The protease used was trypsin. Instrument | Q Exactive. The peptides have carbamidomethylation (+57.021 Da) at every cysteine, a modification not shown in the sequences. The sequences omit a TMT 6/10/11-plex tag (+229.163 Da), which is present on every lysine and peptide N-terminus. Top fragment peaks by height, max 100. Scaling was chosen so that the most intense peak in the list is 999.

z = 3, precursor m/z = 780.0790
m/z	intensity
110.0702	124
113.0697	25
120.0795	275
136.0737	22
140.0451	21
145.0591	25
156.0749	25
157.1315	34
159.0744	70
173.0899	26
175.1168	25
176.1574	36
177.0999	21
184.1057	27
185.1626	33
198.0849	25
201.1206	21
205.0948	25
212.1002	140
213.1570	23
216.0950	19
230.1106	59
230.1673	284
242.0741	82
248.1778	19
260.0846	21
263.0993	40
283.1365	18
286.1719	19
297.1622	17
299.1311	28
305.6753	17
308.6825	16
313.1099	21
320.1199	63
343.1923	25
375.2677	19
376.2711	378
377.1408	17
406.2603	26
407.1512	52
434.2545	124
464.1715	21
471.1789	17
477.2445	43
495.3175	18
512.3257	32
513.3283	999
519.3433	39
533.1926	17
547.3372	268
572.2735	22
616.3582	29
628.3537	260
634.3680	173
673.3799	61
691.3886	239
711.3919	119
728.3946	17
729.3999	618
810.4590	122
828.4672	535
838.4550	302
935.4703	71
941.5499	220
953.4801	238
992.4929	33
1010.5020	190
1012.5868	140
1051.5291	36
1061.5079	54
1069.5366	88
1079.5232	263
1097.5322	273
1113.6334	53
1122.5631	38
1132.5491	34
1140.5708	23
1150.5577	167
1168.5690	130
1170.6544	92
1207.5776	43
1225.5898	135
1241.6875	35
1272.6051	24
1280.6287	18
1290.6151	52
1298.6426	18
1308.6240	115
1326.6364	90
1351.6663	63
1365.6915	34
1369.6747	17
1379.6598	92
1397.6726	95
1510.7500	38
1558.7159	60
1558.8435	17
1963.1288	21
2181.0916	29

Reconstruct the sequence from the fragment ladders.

The precursor appears at m/z 780.0790 with charge 3+; its neutral mass is 2337.215 Da.

The y ladder begins at 19.018 (water plus a proton) and is read from the C-terminus:
y1 376.2711: +357.2533 = K(+229.16)
y2 513.3283: +137.0572 = H
y3 628.3537: +115.0254 = D
y4 729.3999: +101.0462 = T
y5 828.4672: +99.0673 = V
y6 941.5499: +113.0827 = L/I
y7 1012.5868: +71.0369 = A
y8 1113.6334: +101.0466 = T
y9 1170.6544: +57.0210 = G
y10 1241.6875: +71.0331 = A
Going from the last y ion to the whole peptide (MH+): 1096.53 = a gap, left open

Stepping through the b ions from the N-terminus, beginning from a proton (1.007):
b2 434.2545: +433.2472 = perhaps F + G, after taking off the terminal +229.16 (order unknown)
b3 547.3372: +113.0827 = L/I
b4 634.3680: +87.0308 = S
b5 691.3886: +57.0206 = G
b6 838.4550: +147.0664 = F
b7 953.4801: +115.0251 = D
b8 1010.5020: +57.0219 = G
b9 1097.5322: +87.0302 = S
b10 1168.5690: +71.0368 = A
b11 1225.5898: +57.0208 = G
b12 1326.6364: +101.0466 = T
b13 1397.6726: +71.0362 = A
b14 1510.7500: +113.0774 = L/I

These singly charged ions give only part of the sequence: <gap 433.2472>LSGFDGSAGTALVTDHK. Mass does not tell L from I, so L stands for either.

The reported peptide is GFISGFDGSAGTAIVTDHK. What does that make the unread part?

(tmt)-GF accounts for the 433.2472 gap (calc. 433.253).
The peptide's calculated mass is 2337.237 Da.

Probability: 0.99
Labelled peaks:
| m/z | ion |
|---|---|
| 110.0702 | immonium H |
| 120.0795 | immonium F |
| 145.0591 | internal SG |
| 159.0744 | internal SA |
| 173.0899 | internal TA |
| 177.0999 | internal GF-CO |
| 185.1626 | internal IV-CO |
| 198.0849 | internal GSA-H2O |
| 201.1206 | internal IS |
| 205.0948 | internal GF |
| 212.1002 | internal AGT-H2O |
| 213.1570 | internal IV |
| 216.0950 | internal GSA |
| 230.1106 | internal AGT |
| 230.1673 | tag ion |
| 242.0741 | internal DGS-H2O |
| 260.0846 | internal DGS |
| 263.0993 | internal FD |
| 286.1719 | internal TAI |
| 305.6753 | y_3-H2O(2+) |
| 320.1199 | internal GFD |
| 343.1923 | internal GTAI |
| 376.2711 | y_1 |
| 377.1408 | internal GFDG |
| 406.2603 | a_2 |
| 407.1512 | internal SGFD |
| 434.2545 | b_2 |
| 495.3175 | y_2-H2O |
| 513.3283 | y_2 |
| 519.3433 | a_3 |
| 547.3372 | b_3 |
| 616.3582 | b_4-H2O |
| 628.3537 | y_3 |
| 634.3680 | b_4 |
| 673.3799 | b_5-H2O |
| 691.3886 | b_5 |
| 711.3919 | y_4-H2O |
| 729.3999 | y_4 |
| 810.4590 | y_5-H2O |
| 828.4672 | y_5 |
| 838.4550 | b_6 |
| 935.4703 | b_7-H2O |
| 941.5499 | y_6 |
| 953.4801 | b_7 |
| 992.4929 | b_8-H2O |
| 1010.5020 | b_8 |
| 1012.5868 | y_7 |
| 1069.5366 | a_9 |
| 1079.5232 | b_9-H2O |
| 1097.5322 | b_9 |
| 1113.6334 | y_8 |
| 1140.5708 | a_10 |
| 1150.5577 | b_10-H2O |
| 1168.5690 | b_10 |
| 1170.6544 | y_9 |
| 1207.5776 | b_11-H2O |
| 1225.5898 | b_11 |
| 1241.6875 | y_10 |
| 1298.6426 | a_12 |
| 1308.6240 | b_12-H2O |
| 1326.6364 | b_12 |
| 1369.6747 | a_13 |
| 1379.6598 | b_13-H2O |
| 1397.6726 | b_13 |
| 1510.7500 | b_14 |